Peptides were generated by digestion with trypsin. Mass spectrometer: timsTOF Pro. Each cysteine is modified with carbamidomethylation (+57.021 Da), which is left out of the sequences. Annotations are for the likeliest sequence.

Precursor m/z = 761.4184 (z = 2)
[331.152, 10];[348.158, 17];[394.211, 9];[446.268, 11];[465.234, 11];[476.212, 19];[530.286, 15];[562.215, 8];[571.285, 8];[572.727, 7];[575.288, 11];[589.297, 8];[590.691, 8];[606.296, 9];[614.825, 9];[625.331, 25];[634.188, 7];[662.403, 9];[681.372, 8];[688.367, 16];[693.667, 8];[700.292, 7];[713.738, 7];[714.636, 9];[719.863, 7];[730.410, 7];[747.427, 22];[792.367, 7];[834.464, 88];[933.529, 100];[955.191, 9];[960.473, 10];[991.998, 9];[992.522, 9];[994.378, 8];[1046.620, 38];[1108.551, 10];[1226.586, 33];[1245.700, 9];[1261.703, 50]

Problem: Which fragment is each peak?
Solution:
y4 446.268
y7 +SIT 747.427
y8 +S 834.464
y9 +V 933.529
y10 +I 1046.620
y12 +SQ 1261.703
b3 +LM[+15.9949]S 348.158
b4 +Q 476.212
b5 +I 589.297
b6 +V 688.367
y5-17 530.286
y7-17 730.410
b5-18 571.285

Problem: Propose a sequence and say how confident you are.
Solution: LM[+15.9949]SQIVSSITASLR [firm]

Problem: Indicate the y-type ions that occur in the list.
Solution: y4, y7, y8, y9, y10 and y12.

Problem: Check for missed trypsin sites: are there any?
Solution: No missed sites.